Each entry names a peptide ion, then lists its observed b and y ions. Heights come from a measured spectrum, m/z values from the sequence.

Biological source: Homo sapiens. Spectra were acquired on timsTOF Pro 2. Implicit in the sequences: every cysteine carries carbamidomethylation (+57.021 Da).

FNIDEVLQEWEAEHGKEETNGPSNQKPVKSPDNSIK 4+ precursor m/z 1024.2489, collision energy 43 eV
• 619.272 — 38 "b5";
• 673.352 — 49 "y6";
• 718.341 — 66 "b6";
• 831.425 — 11 "b7";
• 870.897 — 53 "b14^2";
• 963.455 — 24 "b16^2";
• 1020.521 — 70 "y19^2";
• 1088.526 — 38 "b9";
• 1092.498 — 100 "b18^2";
• 1441.647 — 5 "b25^2";
• 1632.282 — 23 "y29^2"

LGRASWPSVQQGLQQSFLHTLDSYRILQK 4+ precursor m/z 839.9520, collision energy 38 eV
• 384.711 — 40 "b7^2";
• 388.255 — 11 "y3";
• 428.227 — 48 "b8^2";
• 541.791 — 37 "b10^2";
• 605.820 — 22 "b11^2";
• 634.331 — 58 "b12^2";
• 671.362 — 100 "b6";
• 687.380 — 23 "y11^2";
• 743.922 — 15 "y12^2";
• 754.902 — 23 "b14^2";
• 817.457 — 39 "y13^2";
• 818.931 — 30 "b15^2";
• 855.447 — 51 "b8";
• 860.973 — 35 "y14^2";
• 907.536 — 25 "y7";
• 925.002 — 29 "y15^2";
• 954.516 — 49 "b9";
• 989.031 — 29 "y16^2";
• 992.524 — 41 "b18^2";
• 1022.563 — 47 "y8";
• 1045.573 — 31 "y17^2";
• 1061.053 — 53 "b19^2";
• 1074.084 — 39 "y18^2";
• 1082.574 — 37 "b10";
• 1138.113 — 10 "y19^2";
• 1202.143 — 26 "y20^2";
• 1210.633 — 36 "b11";
• 1225.632 — 37 "b22^2";
• 1236.695 — 28 "y10";
• 1267.654 — 18 "b12";
• 1295.193 — 13 "y22^2";
• 1350.680 — 27 "b24^2";
• 1373.754 — 13 "y11";
• 1380.738 — 28 "b13"

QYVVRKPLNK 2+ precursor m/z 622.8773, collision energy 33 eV
• 471.293 — 85 "y4";
• 599.388 — 53 "y5";
• 646.367 — 86 "b5";
• 755.489 — 50 "y6";
• 774.462 — 64 "b6";
• 854.557 — 9 "y7";
• 953.625 — 50 "y8";
• 984.599 — 83 "b8";
• 1098.642 — 100 "b9"

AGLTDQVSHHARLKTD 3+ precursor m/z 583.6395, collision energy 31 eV
• 242.150 — 49 "b3";
• 343.198 — 77 "b4";
• 363.187 — 52 "y3";
• 458.225 — 55 "b5";
• 489.267 — 53 "y8^2";
• 532.783 — 100 "y9^2";
• 582.318 — 60 "y10^2";
• 586.283 — 57 "b6";
• 632.373 — 78 "y5";
• 637.323 — 87 "b12^2";
• 646.347 — 99 "y11^2";
• 703.410 — 49 "y6";
• 703.860 — 67 "y12^2";
• 754.384 — 99 "y13^2";
• 810.926 — 60 "y14^2";
• 839.437 — 73 "y15^2";
• 840.469 — 67 "y7";
• 1064.560 — 47 "y9"

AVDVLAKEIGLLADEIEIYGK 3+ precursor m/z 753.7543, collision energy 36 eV
• 204.134 — 37 "y2";
• 286.140 — 33 "b3";
• 367.198 — 33 "y3";
• 385.208 — 47 "b4";
• 413.737 — 31 "b8^2";
• 480.282 — 78 "y4";
• 483.743 — 35 "y8^2";
• 498.292 — 27 "b5";
• 498.790 — 42 "b10^2";
• 519.261 — 51 "y9^2";
• 555.332 — 42 "b11^2";
• 569.329 — 26 "b6";
• 575.803 — 35 "y10^2";
• 609.324 — 38 "y5";
• 611.874 — 27 "b12^2";
• 647.392 — 50 "b13^2";
• 697.424 — 18 "b7";
• 722.408 — 59 "y6";
• 769.427 — 30 "b15^2";
• 826.467 — 8 "b8";
• 851.451 — 34 "y7";
• 881.485 — 27 "y16^2";
• 890.491 — 33 "b17^2";
• 938.027 — 43 "y17^2";
• 939.551 — 35 "b9";
• 966.478 — 99 "y8";
• 987.562 — 34 "y18^2";
• 996.572 — 54 "b10";
• 1037.515 — 77 "y9";
• 1045.075 — 53 "y19^2";
• 1109.656 — 100 "b11";
• 1150.599 — 42 "y10";
• 1222.741 — 17 "b12";
• 1263.683 — 24 "y11";
• 1293.778 — 12 "b13";
• 1320.705 — 16 "y12";
• 1408.805 — 7 "b14";
• 1562.831 — 7 "y14";
• 1650.931 — 9 "b16"

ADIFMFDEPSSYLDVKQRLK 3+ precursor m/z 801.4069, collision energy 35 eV
• 300.155 — 50 "b3";
• 386.264 — 25 "y6^2";
• 447.224 — 59 "b4";
• 544.357 — 7 "y4";
• 578.264 — 29 "b5";
• 581.851 — 22 "y9^2";
• 625.367 — 24 "y10^2";
• 717.409 — 37 "y12^2";
• 725.333 — 15 "b6";
• 771.520 — 23 "y6";
• 781.930 — 28 "y13^2";
• 839.444 — 40 "y14^2";
• 840.360 — 33 "b7";
• 912.978 — 42 "y15^2";
• 969.402 — 18 "b8";
• 978.498 — 100 "y16^2";
• 999.631 — 25 "y8";
• 1052.033 — 70 "y17^2";
• 1108.575 — 19 "y18^2";
• 1166.088 — 24 "y19^2";
• 1403.582 — 12 "b12";
• 1433.811 — 16 "y12";
• 1516.667 — 24 "b13"

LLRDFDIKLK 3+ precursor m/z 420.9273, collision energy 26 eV
• 251.192 — 69 "y4^2";
• 260.197 — 91 "y2";
• 388.292 — 83 "y3";
• 498.303 — 67 "b4";
• 501.293 — 62 "b8^2";
• 501.376 — 65 "y4";
• 517.803 — 77 "y8^2";
• 557.835 — 82 "b9^2";
• 574.345 — 100 "y9^2";
• 616.403 — 69 "y5";
• 645.372 — 67 "b5";
• 760.399 — 82 "b6"